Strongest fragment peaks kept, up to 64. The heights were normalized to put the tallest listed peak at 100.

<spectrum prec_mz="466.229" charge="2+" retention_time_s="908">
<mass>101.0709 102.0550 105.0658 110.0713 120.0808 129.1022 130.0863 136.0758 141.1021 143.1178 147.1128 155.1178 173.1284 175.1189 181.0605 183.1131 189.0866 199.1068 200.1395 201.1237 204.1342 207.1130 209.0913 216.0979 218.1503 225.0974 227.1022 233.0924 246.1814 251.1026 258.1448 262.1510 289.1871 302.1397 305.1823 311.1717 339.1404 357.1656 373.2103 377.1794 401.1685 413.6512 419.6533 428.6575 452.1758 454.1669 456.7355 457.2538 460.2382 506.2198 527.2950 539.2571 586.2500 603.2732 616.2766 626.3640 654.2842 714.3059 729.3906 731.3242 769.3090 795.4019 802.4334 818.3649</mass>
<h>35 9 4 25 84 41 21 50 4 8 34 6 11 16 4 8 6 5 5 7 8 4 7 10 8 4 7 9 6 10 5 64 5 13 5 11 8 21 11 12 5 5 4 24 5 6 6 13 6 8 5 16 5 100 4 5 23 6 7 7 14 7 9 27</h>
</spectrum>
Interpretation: ISQPEDSR
Match confidence: 99%
Modifications: none | Elemental formula: C37H62N12O16 | Cleavages seen: 7 of 7 | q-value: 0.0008 | Precursor neutral mass: 930.443 Da | Stretches of unproven order: none
Peaks accounted for:
y1	175.12
y2	262.15
y3	377.18
y4	506.22
y5	603.27
y5^2+	302.14
y7	818.36
b2	201.12
y5-NH3	586.25
y6-NH3	714.31
y6-H2O^2+	357.17
y7-NH3^2+	401.17
b2-H2O	183.11
b3-H2O	311.17
a2	173.13
Imm-Q	101.07
Imm-E	102.06

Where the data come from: Species listed for the study: Homo sapiens and Mus musculus. The sample: material: pancreatic islets. The protease here was trypsin. Spectra from Q Exactive, fragmentation method HCD.